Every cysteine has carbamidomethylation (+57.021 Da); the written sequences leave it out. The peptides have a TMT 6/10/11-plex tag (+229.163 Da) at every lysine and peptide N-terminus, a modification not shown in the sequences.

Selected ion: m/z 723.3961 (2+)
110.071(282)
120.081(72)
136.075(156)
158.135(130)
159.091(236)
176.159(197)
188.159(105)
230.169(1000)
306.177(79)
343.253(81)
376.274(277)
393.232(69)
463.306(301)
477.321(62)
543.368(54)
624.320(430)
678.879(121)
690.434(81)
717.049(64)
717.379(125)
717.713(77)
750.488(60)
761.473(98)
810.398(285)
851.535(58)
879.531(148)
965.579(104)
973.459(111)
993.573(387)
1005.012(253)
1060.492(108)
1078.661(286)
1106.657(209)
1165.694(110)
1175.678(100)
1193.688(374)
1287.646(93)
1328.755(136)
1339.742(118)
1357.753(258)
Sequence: LCFEQYK - strong
PTMs: only the fixed ones
Explained intensity: 22%
Protein: Tropomyosin 3 (Q0ZDL9)
Organism: Nematostella vectensis
Precursor neutral mass: 1444.778 Da
Explained peaks:
immonium F: 120.081
immonium Y: 136.075
cleaved tag: 230.169
b1: 343.253
y1: 376.274

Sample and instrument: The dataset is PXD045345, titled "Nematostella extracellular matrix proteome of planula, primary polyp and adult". organism=Nematostella vectensis. Sample details: material: decellularized mesoglea (extracellular matrix). Cleaved with trypsin. Instrument: Q Exactive.